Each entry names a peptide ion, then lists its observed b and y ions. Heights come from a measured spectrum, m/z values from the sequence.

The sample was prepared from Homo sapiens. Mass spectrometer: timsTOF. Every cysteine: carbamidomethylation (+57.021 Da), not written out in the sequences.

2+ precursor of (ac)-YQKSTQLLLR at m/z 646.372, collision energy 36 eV
mz[401.287]=73 = y3
mz[462.235]=52 = b3
mz[514.371]=71 = y4
mz[650.314]=39 = b5
mz[778.373]=53 = b6
mz[891.457]=37 = b7
mz[1004.541]=100 = b8
mz[1117.625]=19 = b9

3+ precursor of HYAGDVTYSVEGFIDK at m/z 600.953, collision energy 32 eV
mz[262.140]=30 = y2
mz[301.130]=48 = b2
mz[375.224]=17 = y3
mz[522.292]=33 = y4
mz[529.264]=42 = y9²⁺
mz[544.215]=18 = b5
mz[579.314]=64 = y5
mz[643.283]=100 = b6
mz[708.356]=16 = y6
mz[744.331]=41 = b7
mz[807.425]=22 = y7
mz[894.457]=44 = y8
mz[1057.520]=20 = y9
mz[1158.568]=23 = y10

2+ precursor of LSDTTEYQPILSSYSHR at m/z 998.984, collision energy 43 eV
mz[518.246]=81 = b5
mz[647.288]=45 = b6
mz[938.410]=42 = b8
mz[1059.558]=100 = y9
mz[1187.617]=58 = y10

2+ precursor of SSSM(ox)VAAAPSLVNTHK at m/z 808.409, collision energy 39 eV
mz[499.262]=34 = y4
mz[598.331]=91 = y5
mz[798.447]=30 = y7
mz[905.403]=100 = b10
mz[1018.487]=56 = b11
mz[1108.611]=26 = y11
mz[1117.556]=70 = b12
mz[1441.747]=50 = y14

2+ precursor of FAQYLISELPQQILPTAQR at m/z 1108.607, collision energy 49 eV
mz[347.171]=61 = b3
mz[510.235]=39 = b4
mz[572.315]=100 = y5
mz[623.319]=61 = b5
mz[685.399]=62 = y6
mz[736.403]=59 = b6
mz[798.483]=75 = y7
mz[823.435]=34 = b7
mz[952.477]=55 = b8
mz[1065.562]=36 = b9
mz[1151.653]=87 = y10
mz[1393.780]=93 = y12
mz[1480.812]=45 = y13

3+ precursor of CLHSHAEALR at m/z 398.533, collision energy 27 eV
mz[318.140]=54 = b5²⁺
mz[348.693]=36 = y6²⁺
mz[359.240]=51 = y3
mz[392.209]=35 = y7²⁺
mz[411.181]=24 = b3
mz[418.179]=37 = b7²⁺
mz[453.698]=21 = b8²⁺
mz[460.738]=21 = y8²⁺
mz[488.283]=100 = y4
mz[517.281]=33 = y9²⁺
mz[559.320]=77 = y5
mz[635.272]=26 = b5
mz[696.379]=60 = y6
mz[783.411]=41 = y7

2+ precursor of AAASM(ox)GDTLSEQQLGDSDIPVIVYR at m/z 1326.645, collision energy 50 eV
mz[338.182]=67 = y2
mz[448.186]=27 = b5
mz[550.335]=100 = y4
mz[746.456]=96 = y6
mz[1061.599]=46 = y9
mz[1178.499]=63 = b12

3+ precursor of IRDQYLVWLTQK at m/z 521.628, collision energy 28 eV
mz[489.303]=78 = y4
mz[513.278]=72 = b4
mz[675.382]=100 = y5
mz[676.341]=89 = b5
mz[774.451]=53 = y6
mz[789.425]=96 = b6
mz[888.494]=39 = b7

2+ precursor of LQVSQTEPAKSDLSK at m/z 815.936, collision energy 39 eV
mz[347.229]=54 = y3
mz[462.256]=48 = y4
mz[549.288]=59 = y5
mz[786.399]=49 = b7
mz[845.473]=75 = y8
mz[1082.584]=30 = b10
mz[1169.616]=100 = b11
mz[1284.643]=46 = b12
mz[1397.727]=45 = b13